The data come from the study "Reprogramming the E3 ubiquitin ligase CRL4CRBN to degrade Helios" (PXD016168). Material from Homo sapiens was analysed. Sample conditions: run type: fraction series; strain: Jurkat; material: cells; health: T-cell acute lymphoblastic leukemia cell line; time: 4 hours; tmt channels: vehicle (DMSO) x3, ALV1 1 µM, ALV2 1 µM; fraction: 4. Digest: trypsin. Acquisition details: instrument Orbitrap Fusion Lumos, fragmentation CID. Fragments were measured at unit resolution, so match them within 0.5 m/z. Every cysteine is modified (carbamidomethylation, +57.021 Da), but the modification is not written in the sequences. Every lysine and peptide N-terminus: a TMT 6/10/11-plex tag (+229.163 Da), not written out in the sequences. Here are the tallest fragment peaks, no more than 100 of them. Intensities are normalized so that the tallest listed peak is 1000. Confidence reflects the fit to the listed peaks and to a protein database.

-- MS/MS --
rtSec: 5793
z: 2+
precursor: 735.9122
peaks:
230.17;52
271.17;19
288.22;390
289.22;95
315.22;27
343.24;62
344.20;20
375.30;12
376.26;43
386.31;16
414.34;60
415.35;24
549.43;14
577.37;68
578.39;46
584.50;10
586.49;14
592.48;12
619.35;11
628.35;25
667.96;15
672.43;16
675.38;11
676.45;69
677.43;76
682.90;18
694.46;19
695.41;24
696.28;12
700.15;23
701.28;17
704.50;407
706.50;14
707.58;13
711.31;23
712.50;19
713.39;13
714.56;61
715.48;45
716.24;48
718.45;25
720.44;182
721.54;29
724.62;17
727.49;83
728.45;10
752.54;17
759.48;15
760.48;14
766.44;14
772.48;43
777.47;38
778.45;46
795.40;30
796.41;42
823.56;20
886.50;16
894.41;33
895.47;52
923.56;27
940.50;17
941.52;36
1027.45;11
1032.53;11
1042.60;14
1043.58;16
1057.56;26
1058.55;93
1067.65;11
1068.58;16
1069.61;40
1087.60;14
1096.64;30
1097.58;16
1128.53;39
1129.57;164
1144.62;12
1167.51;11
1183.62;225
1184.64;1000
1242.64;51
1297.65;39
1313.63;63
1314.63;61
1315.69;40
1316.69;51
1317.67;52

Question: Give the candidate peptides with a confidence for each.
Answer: LAYVTYQDIR (prob. 99%)

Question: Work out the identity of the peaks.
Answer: 288.22 -> y(2) | 315.22 -> a(1) | 343.24 -> b(1) | 414.34 -> b(2) | 577.37 -> b(3) | 677.43 -> y(5)-NH3 | 778.45 -> y(6)-NH3 | 795.40 -> y(6) | 894.41 -> y(7) | 923.56 -> b(6)-NH3 | 1057.56 -> y(8) | 1128.53 -> y(9) | 1183.62 -> b(8)

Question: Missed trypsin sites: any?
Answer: Missed cleavages: none.

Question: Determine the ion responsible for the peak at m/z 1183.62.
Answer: The annotation at m/z 1183.62 is b(8), which stands for the first 8 residues (LAYVTYQD), charge 1+.